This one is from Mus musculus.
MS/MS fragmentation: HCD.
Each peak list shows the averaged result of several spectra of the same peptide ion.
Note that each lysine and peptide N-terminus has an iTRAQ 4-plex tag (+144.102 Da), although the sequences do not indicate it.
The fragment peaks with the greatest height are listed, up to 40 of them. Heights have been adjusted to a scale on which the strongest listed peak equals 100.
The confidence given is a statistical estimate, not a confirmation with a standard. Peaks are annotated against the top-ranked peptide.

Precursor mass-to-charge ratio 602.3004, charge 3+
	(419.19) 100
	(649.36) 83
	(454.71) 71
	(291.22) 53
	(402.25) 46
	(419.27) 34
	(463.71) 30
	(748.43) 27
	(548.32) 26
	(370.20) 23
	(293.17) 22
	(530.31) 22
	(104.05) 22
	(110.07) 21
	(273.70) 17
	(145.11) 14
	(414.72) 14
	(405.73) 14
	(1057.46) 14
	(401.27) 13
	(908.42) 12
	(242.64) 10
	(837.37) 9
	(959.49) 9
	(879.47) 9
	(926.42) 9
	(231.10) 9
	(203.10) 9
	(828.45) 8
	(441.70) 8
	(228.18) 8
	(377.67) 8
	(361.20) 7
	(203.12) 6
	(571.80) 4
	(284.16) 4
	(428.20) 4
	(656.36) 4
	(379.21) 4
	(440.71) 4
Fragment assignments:
  291.22 y1
  419.27 y2
  548.32 y3
  649.36 y4
  748.43 y5
  879.47 y6
  377.67 b5++
  428.20 b6++
  926.42 b7
  463.71 b7++
  1057.46 b8
  401.27 y2-H2O
  402.25 y2-NH3
  530.31 y3-H2O
  242.64 b3-H3PO4++
  293.17 b4-H3PO4++
  656.36 b5-H3PO4
  837.37 b6-H2O
  379.21 b6-H3PO4++
  419.19 b6-H2O++
  828.45 b7-H3PO4
  908.42 b7-H2O
  414.72 b7-H3PO4++
  454.71 b7-H2O++
  959.49 b8-H3PO4
  203.10 int(TE-CO)
  231.10 int(TE)
  104.05 imm. M
  145.11 whole tag
Likeliest peptide: RNS[Phospho]TATAMVTEQK (0.90); RNST[Phospho]ATAMVTEQK (0.10)
Positional isomers that this scan does not fully resolve.
Formula: C65[13C]6H126N21[15N]2O27PS | Monoisotopic mass: 1803.8794 Da | Intensity explained: 85% | Bond coverage: 8 of 12